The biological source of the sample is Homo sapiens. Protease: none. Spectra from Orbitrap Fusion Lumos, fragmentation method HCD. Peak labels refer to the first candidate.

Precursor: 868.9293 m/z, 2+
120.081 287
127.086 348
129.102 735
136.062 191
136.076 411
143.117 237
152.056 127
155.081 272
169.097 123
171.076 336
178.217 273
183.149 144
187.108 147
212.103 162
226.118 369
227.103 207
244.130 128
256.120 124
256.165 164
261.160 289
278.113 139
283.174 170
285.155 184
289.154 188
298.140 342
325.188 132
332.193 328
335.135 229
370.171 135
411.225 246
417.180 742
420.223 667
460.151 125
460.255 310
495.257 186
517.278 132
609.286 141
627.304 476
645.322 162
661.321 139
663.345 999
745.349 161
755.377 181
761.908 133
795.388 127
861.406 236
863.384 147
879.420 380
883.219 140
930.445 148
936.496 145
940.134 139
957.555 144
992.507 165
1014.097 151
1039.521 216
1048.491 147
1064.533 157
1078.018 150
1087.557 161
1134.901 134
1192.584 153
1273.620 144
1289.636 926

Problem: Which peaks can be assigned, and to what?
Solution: immonium Y = 136.076, a2 = 143.117, int. GGY = 278.113, b4 = 285.155, int. PEA = 298.140, y3 = 332.193, int. PEAI = 411.225, int. AYKG = 420.223, int. PAYK = 460.255, y4 = 495.257, int. PAYKG = 517.278, y12++ = 645.322, y6 = 663.345, b8 = 745.349, y8-H2O = 861.406, y8 = 879.420, y9 = 992.507, y11 = 1192.584, y12 = 1289.636

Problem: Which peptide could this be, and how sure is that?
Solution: GLGGYPEAITDPAYKGQ
Assignment confidence: high, 99%

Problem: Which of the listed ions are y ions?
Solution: y3, y4, y6, y8, y9, y11 and y12.

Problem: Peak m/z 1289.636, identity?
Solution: At m/z 1289.636: y12, corresponding to the last 12 residues (PEAITDPAYKGQ), charge 1+.

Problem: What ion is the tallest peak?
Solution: m/z 663.345, ion y6, the last 6 residues (PAYKGQ), charge 1+.